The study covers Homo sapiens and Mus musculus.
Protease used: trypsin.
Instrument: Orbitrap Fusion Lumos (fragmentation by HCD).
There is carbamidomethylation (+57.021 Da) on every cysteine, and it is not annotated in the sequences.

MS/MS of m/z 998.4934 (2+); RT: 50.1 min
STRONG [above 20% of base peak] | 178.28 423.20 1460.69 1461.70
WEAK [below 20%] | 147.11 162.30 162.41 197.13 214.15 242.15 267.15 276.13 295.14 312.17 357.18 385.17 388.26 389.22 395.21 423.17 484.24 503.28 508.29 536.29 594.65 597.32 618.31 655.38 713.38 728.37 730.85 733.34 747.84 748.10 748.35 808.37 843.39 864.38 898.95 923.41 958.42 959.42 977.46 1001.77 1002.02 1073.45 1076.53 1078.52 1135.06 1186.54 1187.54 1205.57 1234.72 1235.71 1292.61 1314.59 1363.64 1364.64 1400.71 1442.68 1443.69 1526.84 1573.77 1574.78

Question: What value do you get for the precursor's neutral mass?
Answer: Taking the proton mass 1.00728 off the m/z and then multiplying by 2 gives 1994.972 Da.

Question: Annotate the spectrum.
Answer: 147.11: y(1) +K, 388.26: y(3) +LQ, 503.28: y(4) +D, 618.31: y(5) +D, 733.34: y(6) +D, 864.38: y(7) +M, 977.46: y(8) +L, 1076.53: y(9) +V, 1205.57: y(10) +E, 1292.61: y(11) +S, 1363.64: y(12) +A, 1460.69: y(13) +P, 730.85: y(13)++, 1573.77: y(14) +I, 295.14: b(2) +FF, 423.20: b(3) +Q, 536.29: b(4) +I, 1442.68: y(13)-H2O, 267.15: a(2), 395.21: a(3), 508.29: a(4), 214.15: internal QI-CO, 242.15: internal QI, 276.13: internal FQ, 357.18: internal DLQ, 385.17: internal PASE, 389.22: internal FQI, 484.24: internal PASEV, 597.32: internal PASEVL, 1364.64: y(12) 13C, 1443.69: y(13)-H2O 13C, 1461.70: y(13) 13C, 1574.78: y(14) 13C

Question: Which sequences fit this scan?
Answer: FFQIPASEVLMDDDLQK, 0.99

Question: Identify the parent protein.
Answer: Protection of telomeres protein 1 (POT1, Q9NUX5, Homo sapiens), residues 565 to 581.